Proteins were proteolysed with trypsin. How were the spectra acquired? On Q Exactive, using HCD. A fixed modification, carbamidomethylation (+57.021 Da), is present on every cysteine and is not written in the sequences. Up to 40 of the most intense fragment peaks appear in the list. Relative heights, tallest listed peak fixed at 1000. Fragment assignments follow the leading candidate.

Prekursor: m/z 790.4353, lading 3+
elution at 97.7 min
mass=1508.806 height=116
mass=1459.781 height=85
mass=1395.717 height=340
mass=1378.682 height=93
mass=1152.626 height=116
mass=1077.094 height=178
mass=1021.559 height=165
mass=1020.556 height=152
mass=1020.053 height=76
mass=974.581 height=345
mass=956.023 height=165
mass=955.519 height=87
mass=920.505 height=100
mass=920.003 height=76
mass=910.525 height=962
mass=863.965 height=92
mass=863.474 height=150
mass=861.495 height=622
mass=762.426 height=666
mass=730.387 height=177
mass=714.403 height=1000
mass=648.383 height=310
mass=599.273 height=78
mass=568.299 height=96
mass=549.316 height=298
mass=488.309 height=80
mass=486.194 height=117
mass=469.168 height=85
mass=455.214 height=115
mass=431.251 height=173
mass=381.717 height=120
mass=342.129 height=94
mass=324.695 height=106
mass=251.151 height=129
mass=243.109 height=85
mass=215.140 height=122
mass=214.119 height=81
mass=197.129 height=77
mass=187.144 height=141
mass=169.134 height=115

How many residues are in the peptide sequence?
The peptide has 23 residues.

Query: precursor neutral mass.
Multiplying (m/z − 1.00728) by 3 gives a neutral mass of 2368.284 Da.

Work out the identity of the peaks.
internal-PV-CO (169.134); y3^2+ (187.144); internal-PV (197.129); internal-VN (214.119); internal-NQ (243.109); b2 (251.151); b7^2+ (324.695); internal-PED (342.129); b8^2+ (381.717); b9^2+ (431.251); internal-PEDL (455.214); y4 (488.309); b6 (549.316); y10-NH3^2+ (568.299); b7 (648.383); y6 (714.403); b15^2+ (730.387); b8 (762.426); b9 (861.495); y8 (910.525); b10 (974.581); y9-NH3 (1021.559); y10 (1152.626); y13-NH3 (1378.682); y13 (1395.717); y14 (1508.806)

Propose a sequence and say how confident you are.
HLAGGLVNVLN[Deamidated]GANQPVPEDLIK
Confidence: probable, 90%

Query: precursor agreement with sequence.
Calculation gives m/z 790.4323, hence an error of +3.8 ppm.

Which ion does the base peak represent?
The peak at m/z 714.403 is y6: the last 6 residues (PEDLIK), charge 1+.

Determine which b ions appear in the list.
b2, b6, b7, b8, b9, b10 and b15.